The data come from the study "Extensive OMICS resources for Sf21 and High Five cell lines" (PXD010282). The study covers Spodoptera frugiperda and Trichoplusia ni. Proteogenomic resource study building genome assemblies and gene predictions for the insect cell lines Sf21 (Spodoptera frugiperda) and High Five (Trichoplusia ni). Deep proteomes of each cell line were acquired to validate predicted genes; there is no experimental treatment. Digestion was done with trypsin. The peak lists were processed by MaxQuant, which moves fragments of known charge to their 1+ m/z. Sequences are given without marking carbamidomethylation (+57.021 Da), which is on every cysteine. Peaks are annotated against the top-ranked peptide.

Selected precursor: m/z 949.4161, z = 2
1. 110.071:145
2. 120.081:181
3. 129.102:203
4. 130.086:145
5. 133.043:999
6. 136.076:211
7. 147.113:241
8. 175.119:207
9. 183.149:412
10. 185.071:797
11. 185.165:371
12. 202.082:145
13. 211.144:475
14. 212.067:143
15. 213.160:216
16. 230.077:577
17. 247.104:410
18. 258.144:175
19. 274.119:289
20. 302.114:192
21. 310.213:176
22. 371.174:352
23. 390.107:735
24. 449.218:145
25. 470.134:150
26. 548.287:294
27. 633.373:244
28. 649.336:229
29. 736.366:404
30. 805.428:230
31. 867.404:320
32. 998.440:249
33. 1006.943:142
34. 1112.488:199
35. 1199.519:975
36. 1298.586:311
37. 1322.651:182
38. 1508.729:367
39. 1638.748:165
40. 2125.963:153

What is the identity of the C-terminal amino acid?
Residue: lysine (K).

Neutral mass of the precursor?
Result 1896.818 Da; calc: (m/z − 1.00728) × 2.

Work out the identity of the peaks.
{"y1 +K": 147.113, "y4 +CLQ": 548.287, "y5 +T": 649.336, "y6 +S": 736.366, "y7 +M": 867.404, "y8 +M": 998.440, "y9 +N": 1112.488, "y10 +S": 1199.519, "y11 +V": 1298.586, "y13 +PL": 1508.729, "b2 +DN": 230.077, "b3 +C": 390.107, "y1-18": 129.102, "y1-17": 130.086, "y2-17": 258.144, "b2-18": 212.067, "b4-17": 470.134, "a2": 202.082, "int. PL-28": 183.149, "int. LV-28": 185.165, "int. PL": 211.144, "int. LV": 213.160, "int. CL": 274.119, "int. PLV": 310.213, "int. CPL": 371.174, "Imm-C(cam)": 133.043}

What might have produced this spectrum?
DNCPLVSNMMSTCLQK
Estimated confidence: 99%
Could also be: none found

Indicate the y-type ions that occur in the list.
y1, y4, y5, y6, y7, y8, y9, y10, y11 and y13.

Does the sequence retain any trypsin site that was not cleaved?
No missed sites.

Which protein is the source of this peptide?
DNA polymerase (LOC118267238, A0A9R0D1L1, Spodoptera frugiperda), residues 816 to 831; it is shared, with other genes numbering 2.

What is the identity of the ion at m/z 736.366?
The identity of the m/z 736.366 peak is y6: the last 6 residues (STCLQK), charge 1+.